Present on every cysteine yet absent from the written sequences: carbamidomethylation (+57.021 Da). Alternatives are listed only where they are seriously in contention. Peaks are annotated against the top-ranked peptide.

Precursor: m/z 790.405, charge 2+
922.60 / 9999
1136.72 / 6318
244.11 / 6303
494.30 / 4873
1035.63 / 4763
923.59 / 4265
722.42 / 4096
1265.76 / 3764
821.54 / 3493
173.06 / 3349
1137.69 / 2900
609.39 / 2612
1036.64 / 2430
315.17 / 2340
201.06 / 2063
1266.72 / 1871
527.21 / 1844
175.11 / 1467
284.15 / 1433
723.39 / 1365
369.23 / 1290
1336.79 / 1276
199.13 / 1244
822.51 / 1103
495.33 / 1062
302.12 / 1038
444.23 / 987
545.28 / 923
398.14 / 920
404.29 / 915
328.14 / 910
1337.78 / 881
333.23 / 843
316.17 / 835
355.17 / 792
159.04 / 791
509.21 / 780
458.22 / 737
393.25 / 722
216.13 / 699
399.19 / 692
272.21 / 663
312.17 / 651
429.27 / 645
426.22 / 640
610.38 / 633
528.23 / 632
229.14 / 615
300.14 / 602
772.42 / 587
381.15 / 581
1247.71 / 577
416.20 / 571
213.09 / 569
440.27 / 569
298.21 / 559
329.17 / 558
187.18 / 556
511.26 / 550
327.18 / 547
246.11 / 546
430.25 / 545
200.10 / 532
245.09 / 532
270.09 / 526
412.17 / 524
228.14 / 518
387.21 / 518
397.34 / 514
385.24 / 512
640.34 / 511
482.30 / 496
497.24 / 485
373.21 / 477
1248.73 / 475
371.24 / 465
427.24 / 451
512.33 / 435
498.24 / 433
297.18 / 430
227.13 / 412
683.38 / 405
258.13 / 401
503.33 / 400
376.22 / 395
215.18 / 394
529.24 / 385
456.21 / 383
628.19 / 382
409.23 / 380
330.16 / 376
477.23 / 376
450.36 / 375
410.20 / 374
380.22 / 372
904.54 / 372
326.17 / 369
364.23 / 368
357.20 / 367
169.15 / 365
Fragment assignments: 175.11 y_1 +R, 246.11 y_2 +A, 393.25 y_3 +F, 494.30 y_4 +T, 609.39 y_5 +D, 722.42 y_6 +L, 821.54 y_7 +V, 922.60 y_8 +T, 1035.63 y_9 +I, 1136.72 y_10 +T, 1265.76 y_11 +E, 1336.79 y_12 +A, 173.06 b_2 +DG, 244.11 b_3 +A, 315.17 b_4 +A, 444.23 b_5 +E, 545.28 b_6 +T, 229.14 y_2-NH3, 376.22 y_3-NH3, 904.54 y_8-H2O, 1247.71 y_11-H2O, 297.18 b_4-H2O, 426.22 b_5-H2O, 527.21 b_6-H2O, 640.34 b_7-H2O, 216.13 a_3, 416.20 a_5, 495.33 y_4 M+1, 528.23 b_6-H2O M+1, 610.38 y_5 M+1, 723.39 y_6 M+1, 822.51 y_7 M+1, 923.59 y_8 M+1, 1036.64 y_9 M+1, 1137.69 y_10 M+1, 1266.72 y_11 M+1, 1337.78 y_12 M+1
Peptide: DGAAETITVLDTFAR
Confidence: 99%
Modified residues: none | Monoisotopic mass: 1578.7890 Da | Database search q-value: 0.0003 | Neutral mass: 1578.795 Da | Residues whose order the peaks leave open: D1-G2

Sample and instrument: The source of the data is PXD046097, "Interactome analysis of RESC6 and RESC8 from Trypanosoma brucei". Origin (species): Trypanosoma brucei. Peptides were produced with trypsin as the protease. Acquisition details: instrument Orbitrap Fusion Lumos, fragmentation HCD. Fragment tolerance: 0.5 m/z.